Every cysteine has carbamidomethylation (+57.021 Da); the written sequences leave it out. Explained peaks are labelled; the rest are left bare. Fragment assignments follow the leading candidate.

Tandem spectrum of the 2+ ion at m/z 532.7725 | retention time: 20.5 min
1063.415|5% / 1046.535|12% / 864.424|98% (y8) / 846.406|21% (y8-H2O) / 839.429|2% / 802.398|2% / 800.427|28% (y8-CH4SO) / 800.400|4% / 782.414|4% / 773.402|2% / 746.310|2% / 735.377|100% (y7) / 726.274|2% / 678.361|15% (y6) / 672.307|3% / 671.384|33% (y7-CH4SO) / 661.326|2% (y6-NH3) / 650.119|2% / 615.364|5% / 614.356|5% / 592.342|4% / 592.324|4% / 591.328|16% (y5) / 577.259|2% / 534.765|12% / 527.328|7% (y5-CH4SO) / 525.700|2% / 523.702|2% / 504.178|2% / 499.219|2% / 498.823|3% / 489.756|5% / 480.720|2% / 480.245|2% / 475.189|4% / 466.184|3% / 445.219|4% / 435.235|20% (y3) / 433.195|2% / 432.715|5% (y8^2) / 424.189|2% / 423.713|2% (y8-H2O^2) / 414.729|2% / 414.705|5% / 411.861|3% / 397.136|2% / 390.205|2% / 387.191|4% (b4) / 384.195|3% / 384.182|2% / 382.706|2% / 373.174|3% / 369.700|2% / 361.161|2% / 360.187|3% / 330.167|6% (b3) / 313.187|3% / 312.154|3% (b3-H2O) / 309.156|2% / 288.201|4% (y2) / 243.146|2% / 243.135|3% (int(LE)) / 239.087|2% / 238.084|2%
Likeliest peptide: SLEGSGVM(ox)IR [99%]
Theoretical neutral mass: 1063.5332 Da | Precursor error: -2.6 ppm | Share of listed intensity explained: 71% | Protein: Outer membrane protein (CCNA_00201, A0A0H3C5D4) | Protein positions: 96-105 | Organism: Caulobacter vibrioides | Precursor neutral mass: 1063.530 Da | Stretches of unproven order: S1-L2, G6-V7, I9-R10

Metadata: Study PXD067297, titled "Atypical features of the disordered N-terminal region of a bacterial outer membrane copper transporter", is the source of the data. In terms of species, the sample is from Caulobacter vibrioides NA1000. Conditions of this sample: strain: NA1000; medium: PYE. Proteins were proteolysed with trypsin. Mass spectrometer used: timsTOF Pro.